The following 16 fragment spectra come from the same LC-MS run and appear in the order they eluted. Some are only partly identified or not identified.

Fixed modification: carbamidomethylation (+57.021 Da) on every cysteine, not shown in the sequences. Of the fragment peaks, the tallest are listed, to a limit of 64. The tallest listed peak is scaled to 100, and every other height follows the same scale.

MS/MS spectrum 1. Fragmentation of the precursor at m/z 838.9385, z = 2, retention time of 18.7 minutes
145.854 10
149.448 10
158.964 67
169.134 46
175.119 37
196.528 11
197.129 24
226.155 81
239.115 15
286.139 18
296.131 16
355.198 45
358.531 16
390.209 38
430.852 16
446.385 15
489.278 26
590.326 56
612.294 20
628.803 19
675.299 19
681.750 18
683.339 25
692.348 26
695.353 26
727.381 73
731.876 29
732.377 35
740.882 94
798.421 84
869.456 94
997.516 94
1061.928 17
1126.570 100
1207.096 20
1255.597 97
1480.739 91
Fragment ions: none made
First choice: none found

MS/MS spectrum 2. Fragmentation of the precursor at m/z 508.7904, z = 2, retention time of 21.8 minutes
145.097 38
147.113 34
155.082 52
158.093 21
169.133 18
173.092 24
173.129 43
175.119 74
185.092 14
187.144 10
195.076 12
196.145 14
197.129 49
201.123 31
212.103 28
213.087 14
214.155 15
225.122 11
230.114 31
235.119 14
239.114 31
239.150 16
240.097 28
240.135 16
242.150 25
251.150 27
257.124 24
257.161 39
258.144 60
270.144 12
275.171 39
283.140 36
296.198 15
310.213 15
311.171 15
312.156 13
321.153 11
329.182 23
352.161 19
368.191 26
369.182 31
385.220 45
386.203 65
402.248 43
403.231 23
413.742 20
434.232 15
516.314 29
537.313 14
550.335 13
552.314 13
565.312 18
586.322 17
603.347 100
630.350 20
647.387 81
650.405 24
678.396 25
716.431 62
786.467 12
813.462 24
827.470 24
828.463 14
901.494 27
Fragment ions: 145.10 = a2; 147.11 = y1; 155.08 = b2-H2O; 173.09 = b2; 257.16 = y2-H2O; 258.14 = y2-NH3; 275.17 = y2; 283.14 = b3-H2O; 311.17 = internal QLS-H2O; 329.18 = internal QLS; 385.22 = y3-H2O; 386.20 = y3-NH3; 403.23 = y3; 413.74 = y7-H2O²⁺; 516.31 = y4; 586.32 = y5-NH3; 603.35 = y5; 716.43 = y6; 827.47 = y7-NH3
First choice: ATQLSLQQK
Probability: 99%
Chemical formula: C43H77N13O15 | Cleavages seen: 7 of 8 | Taxon: Madurella mycetomatis

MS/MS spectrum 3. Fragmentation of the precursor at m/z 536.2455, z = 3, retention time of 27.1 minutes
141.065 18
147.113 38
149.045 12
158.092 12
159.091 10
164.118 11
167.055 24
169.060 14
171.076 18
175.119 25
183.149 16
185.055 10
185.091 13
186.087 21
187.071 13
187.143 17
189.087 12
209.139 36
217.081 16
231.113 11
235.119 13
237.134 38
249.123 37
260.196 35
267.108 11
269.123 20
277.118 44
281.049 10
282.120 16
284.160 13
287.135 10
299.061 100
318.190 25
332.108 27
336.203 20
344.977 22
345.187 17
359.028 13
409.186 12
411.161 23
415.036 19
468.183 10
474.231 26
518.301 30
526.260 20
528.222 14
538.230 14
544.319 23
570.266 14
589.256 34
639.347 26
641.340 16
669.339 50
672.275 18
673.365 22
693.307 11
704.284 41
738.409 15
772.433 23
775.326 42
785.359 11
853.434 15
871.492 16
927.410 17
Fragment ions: 158.09 = y1-NH3; 175.12 = y1; 209.14 = a2; 237.13 = b2; 318.19 = b3-H2O; 336.20 = b3; 345.19 = y3-CH4SO; 409.19 = y3; 411.16 = y7-H2O²⁺; 474.23 = y4-CH4SO; 538.23 = y4; 589.26 = y5-CH4SO; 641.34 = a6; 669.34 = b6; 704.28 = y6-CH4SO; 775.33 = y7-CH4SO
First choice: HVVFGEVADDESM(+15.99)R
Probability: 90%
Chemical formula: C67H103N19O25S | Cleavages seen: 6 of 13 | Taxon: Madurella mycetomatis

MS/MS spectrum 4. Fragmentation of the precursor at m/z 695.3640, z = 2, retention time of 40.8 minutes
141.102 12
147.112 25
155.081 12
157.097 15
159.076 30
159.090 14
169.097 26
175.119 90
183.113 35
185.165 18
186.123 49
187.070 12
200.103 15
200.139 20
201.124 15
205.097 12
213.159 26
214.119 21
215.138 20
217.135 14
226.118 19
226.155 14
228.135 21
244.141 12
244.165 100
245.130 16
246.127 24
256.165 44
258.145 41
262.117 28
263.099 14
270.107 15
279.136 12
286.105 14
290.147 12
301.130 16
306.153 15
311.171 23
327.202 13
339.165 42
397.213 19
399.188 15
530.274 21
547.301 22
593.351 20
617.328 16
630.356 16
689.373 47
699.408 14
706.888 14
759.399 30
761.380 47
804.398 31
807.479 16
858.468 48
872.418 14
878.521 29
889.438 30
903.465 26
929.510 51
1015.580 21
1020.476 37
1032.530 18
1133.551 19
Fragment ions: 175.12 = y1; 205.10 = b2; 262.12 = b3; 290.15 = y2; 630.36 = y6; 759.40 = y7; 858.47 = y8; 929.51 = y9
First choice: FGGAQAVEAGIVDR
Probability: 85%
Competing matches: something unlisted, probability 15%
Chemical formula: C60H96N18O20 | Cleavages seen: 8 of 13 | Taxon: Madurella mycetomatis

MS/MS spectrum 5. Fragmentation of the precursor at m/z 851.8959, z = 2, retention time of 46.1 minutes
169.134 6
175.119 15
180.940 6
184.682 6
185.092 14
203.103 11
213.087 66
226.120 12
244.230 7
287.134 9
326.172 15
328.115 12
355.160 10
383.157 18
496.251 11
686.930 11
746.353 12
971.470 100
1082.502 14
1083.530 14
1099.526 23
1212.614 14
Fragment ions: 175.12 = y1; 185.09 = internal DP-CO; 213.09 = internal DP; 226.12 = internal QP; 326.17 = internal PDI; 328.12 = internal DPD; 355.16 = internal PQE; 746.35 = y6; 971.47 = y8; 1082.50 = y9-NH3; 1099.53 = y9; 1212.61 = y10
First choice: YDPDIQPQEWAQGR
Probability: 90%
Chemical formula: C75H107N21O25 | Cleavages seen: 5 of 13 | Taxon: Madurella mycetomatis

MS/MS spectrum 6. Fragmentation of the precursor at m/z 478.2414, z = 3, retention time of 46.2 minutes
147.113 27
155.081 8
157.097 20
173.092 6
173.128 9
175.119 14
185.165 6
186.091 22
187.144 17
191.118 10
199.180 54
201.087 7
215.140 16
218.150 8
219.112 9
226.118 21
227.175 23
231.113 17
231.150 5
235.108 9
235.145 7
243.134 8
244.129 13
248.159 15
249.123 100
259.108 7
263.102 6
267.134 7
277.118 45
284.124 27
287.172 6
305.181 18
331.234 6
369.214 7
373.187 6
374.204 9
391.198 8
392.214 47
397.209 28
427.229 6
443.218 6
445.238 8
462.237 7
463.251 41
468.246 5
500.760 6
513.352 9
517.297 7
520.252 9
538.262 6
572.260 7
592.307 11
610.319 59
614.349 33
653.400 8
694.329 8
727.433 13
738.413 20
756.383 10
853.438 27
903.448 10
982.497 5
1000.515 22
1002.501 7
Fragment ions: none made
First choice: no peptide assigned

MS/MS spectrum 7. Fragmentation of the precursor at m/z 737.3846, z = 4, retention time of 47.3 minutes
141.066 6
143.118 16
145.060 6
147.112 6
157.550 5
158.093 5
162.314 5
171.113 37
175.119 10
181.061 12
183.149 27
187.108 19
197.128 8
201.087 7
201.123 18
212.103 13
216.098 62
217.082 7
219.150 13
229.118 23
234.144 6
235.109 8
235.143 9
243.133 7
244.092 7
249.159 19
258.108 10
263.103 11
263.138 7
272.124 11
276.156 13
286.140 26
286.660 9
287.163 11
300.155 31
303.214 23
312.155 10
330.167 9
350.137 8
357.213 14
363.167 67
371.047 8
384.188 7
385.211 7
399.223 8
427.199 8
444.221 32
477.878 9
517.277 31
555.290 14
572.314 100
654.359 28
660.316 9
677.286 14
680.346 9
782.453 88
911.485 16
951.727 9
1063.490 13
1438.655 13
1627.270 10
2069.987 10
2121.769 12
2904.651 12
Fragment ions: 143.12 = a2; 147.11 = y1; 171.11 = b2; 272.12 = internal GDV; 286.14 = b3; 286.66 = y5²⁺; 303.21 = y2; 312.16 = internal LDT-H2O; 330.17 = internal LDT; 357.21 = a4; 385.21 = b4; 555.29 = y5-NH3; 572.31 = y5; 782.45 = y7; 911.49 = y8
First choice: IGDVEQESEEHKLVLDTLEPLPGDRK
Probability: 90%
Chemical formula: C127H208N34O46 | Cleavages seen: 8 of 25 | Taxon: Madurella mycetomatis

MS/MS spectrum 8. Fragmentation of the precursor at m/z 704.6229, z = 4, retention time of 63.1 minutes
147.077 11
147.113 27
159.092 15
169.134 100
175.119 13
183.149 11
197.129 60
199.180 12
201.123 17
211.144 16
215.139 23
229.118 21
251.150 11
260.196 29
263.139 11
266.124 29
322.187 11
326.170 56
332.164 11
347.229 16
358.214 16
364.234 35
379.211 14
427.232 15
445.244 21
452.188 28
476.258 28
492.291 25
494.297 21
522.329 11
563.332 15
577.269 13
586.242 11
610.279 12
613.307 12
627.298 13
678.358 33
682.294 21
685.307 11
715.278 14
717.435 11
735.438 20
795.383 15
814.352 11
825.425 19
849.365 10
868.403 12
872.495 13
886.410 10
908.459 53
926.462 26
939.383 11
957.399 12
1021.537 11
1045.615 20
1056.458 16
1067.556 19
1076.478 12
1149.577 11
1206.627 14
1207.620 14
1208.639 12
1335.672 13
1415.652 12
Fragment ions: none made
First choice: unassigned

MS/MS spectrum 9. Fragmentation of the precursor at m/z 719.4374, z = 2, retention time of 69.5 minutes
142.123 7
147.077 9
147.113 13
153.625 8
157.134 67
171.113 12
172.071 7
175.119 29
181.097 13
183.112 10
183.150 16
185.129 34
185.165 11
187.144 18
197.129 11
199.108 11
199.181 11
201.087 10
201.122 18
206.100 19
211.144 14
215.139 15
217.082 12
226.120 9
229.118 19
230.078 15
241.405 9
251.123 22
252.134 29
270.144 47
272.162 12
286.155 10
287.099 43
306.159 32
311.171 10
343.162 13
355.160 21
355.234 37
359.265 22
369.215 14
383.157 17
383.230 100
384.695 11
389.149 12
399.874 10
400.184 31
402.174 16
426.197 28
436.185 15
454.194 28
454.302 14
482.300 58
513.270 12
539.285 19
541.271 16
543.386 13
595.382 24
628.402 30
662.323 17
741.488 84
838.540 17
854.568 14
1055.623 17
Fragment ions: 147.11 = y1; 157.13 = a2; 185.13 = b2; 252.13 = internal PTA-H2O; 270.14 = internal PTA; 287.10 = internal GND; 343.16 = internal NDL; 359.27 = y3; 383.23 = internal IPTA; 400.18 = internal LGND; 454.19 = b5-NH3; 482.30 = internal PTAIV; 543.39 = y5; 595.38 = internal PTAIVI; 741.49 = y7; 854.57 = y8
First choice: ALGNDLIPTAIVIK
Probability: 85%
Competing matches: something unlisted, probability 15%
Chemical formula: C66H116N16O19 | Cleavages seen: 6 of 13 | Taxon: Madurella mycetomatis

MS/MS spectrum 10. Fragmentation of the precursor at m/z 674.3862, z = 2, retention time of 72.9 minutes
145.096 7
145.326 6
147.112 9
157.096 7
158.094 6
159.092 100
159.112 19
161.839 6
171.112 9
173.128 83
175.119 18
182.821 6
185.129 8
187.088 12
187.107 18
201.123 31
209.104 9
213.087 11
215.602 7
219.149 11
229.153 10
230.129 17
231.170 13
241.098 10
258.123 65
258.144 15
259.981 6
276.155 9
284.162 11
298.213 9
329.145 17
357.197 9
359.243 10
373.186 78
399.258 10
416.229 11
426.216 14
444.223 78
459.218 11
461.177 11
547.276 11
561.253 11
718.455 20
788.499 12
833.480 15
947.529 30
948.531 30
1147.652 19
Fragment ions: 158.09 = y1-NH3; 173.13 = a2; 175.12 = y1; 201.12 = b2; 284.16 = b3-H2O; 329.15 = internal VND; 359.24 = y3; 718.46 = y6; 833.48 = y7; 947.53 = y8; 948.53 = y8+i; 1147.65 = y10
First choice: TVTVNDVIFALR
Probability: 90%
Chemical formula: C61H102N16O18 | Cleavages seen: 6 of 11 | Taxon: Madurella mycetomatis

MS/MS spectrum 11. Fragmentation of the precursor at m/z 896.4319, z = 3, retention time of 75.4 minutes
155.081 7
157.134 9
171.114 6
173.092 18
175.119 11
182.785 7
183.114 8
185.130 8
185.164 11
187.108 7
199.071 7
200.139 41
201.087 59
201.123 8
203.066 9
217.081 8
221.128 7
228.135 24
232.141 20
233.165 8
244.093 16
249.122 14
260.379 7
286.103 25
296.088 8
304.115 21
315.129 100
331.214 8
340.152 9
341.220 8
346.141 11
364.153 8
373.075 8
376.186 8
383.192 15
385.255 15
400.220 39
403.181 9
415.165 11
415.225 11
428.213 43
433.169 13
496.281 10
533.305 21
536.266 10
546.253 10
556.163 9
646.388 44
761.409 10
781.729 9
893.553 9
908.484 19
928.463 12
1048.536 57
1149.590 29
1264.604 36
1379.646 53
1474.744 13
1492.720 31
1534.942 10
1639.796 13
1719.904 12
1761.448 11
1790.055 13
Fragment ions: none made
First choice: none found

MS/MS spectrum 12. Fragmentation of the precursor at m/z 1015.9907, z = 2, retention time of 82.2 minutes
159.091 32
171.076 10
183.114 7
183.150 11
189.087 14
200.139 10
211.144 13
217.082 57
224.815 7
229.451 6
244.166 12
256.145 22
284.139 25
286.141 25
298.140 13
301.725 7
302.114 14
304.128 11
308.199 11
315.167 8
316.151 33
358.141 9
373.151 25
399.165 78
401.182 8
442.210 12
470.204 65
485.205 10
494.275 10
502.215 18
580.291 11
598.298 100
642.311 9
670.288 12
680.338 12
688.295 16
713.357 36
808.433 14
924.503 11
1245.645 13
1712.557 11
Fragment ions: 159.09 = Imm-W; 183.15 = internal PL-CO; 189.09 = a2; 200.14 = internal AK; 211.14 = internal PL; 217.08 = b2; 244.17 = y2; 256.15 = internal PW-CO; 284.14 = internal PW; 286.14 = internal VAD; 298.14 = b3-H2O; 302.11 = internal DW; 308.20 = internal PLP; 315.17 = internal DAK; 316.15 = b3; 373.15 = internal ADW; 399.17 = internal PWD; 401.18 = internal DWV; 470.20 = internal PWDA; 494.28 = internal PLPW; 502.22 = b5; 598.30 = y5-H2O; 670.29 = b6-H2O; 680.34 = internal PLPWDA; 688.30 = b6; 713.36 = y6; 808.43 = y7-H2O
First choice: SEVADWVGTYPLPWDAKP
Probability: 75%
Competing matches: something unlisted, probability 25%

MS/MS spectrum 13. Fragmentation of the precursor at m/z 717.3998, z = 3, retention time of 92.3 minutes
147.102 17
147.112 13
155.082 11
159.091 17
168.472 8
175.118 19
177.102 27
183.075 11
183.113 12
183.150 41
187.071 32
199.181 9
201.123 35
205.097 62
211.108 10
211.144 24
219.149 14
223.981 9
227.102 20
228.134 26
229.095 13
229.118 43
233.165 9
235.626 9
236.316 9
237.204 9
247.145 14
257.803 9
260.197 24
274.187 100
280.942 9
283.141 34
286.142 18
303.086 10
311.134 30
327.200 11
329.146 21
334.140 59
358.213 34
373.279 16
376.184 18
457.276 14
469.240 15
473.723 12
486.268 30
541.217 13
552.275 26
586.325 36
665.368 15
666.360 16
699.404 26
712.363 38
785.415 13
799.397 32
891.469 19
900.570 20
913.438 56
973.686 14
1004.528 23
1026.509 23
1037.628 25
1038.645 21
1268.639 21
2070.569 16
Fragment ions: 147.11 = y1; 177.10 = a2; 205.10 = b2; 260.20 = y2; 334.14 = b3; 373.28 = y3; 900.57 = y8; 1037.63 = y9
First choice: FGEVINNPEIHSLVDILLK
Probability: 90%
Chemical formula: C99H160N24O29 | Cleavages seen: 7 of 18 | Taxon: Madurella mycetomatis

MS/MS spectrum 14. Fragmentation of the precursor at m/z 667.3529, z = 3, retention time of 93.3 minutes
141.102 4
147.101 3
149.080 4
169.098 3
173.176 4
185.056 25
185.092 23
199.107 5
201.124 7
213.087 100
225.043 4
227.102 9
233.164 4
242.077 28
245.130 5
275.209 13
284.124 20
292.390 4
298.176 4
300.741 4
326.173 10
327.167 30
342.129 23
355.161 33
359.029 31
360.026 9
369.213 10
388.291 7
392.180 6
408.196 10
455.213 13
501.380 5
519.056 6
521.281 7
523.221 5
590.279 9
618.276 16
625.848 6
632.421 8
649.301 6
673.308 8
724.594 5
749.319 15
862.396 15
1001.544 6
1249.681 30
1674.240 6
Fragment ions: none made
First choice: none found

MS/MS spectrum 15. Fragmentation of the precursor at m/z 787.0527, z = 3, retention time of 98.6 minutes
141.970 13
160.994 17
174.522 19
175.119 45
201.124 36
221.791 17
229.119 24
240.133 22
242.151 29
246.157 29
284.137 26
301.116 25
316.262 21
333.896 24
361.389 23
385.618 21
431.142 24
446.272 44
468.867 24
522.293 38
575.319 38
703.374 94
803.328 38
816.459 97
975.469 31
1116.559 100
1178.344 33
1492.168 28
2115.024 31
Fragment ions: 175.12 = y1; 201.12 = internal SL; 229.12 = internal DL; 242.15 = b2; 246.16 = y2; 301.12 = internal GNE; 446.27 = y4; 575.32 = y5; 703.37 = y6; 803.33 = b7; 816.46 = y7; 1116.56 = y10
First choice: LQDEMADLLDVGNEIQESLAR
Probability: 90%
Chemical formula: C98H163N27O38S | Cleavages seen: 9 of 20 | Taxon: Madurella mycetomatis

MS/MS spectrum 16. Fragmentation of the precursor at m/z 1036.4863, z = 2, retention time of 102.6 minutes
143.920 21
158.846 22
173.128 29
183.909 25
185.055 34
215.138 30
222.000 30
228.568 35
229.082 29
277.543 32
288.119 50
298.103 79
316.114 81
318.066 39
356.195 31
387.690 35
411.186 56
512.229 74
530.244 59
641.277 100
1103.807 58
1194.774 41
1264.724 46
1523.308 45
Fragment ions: none made
First choice: no reliable match

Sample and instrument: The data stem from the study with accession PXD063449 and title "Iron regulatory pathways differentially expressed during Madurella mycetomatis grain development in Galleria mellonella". The sample derives from Madurella mycetomatis. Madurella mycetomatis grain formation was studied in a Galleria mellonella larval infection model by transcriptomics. The sample: strain: MM55; material: mycelia; treatment: iron limitation; time: 7 days; medium: iron-deplete yeast nitrogen base with glucose and glutamine, pH 6.5; extract: SDS lysate, FASP tryptic digest. Proteins were proteolysed with trypsin. The fragmentation method was HCD, and the measurements were made on Q Exactive.